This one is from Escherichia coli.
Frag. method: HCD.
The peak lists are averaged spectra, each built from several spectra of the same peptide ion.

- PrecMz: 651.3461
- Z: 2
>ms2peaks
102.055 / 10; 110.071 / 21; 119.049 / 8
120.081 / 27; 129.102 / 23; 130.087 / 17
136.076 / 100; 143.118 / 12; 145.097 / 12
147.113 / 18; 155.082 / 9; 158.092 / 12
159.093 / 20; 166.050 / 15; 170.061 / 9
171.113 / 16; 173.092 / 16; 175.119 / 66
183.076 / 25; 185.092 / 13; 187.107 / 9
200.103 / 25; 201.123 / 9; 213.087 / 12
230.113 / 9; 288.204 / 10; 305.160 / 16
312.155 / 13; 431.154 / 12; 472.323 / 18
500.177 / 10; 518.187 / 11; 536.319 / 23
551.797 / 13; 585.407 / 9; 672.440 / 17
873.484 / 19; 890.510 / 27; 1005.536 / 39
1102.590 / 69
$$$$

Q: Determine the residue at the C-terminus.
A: R, arginine.

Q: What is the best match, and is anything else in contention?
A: AQPDW[+31.9898]SIALLR
Certainty: 99%

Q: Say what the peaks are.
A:
y9 1102.590
y1 175.119
y8 1005.536
y7 890.510
b2-NH3 183.076
b2 200.103
immonium W 159.093
y7-NH3 873.484
y4 472.323
y6 672.440
internal PD-CO 185.092
y9++ 551.797
internal PDW[+31.9898] 431.154
internal PD 213.087
y1-NH3 158.092
internal PDW[+31.9898]S 518.187
y2 288.204
internal SI 201.123
y5 585.407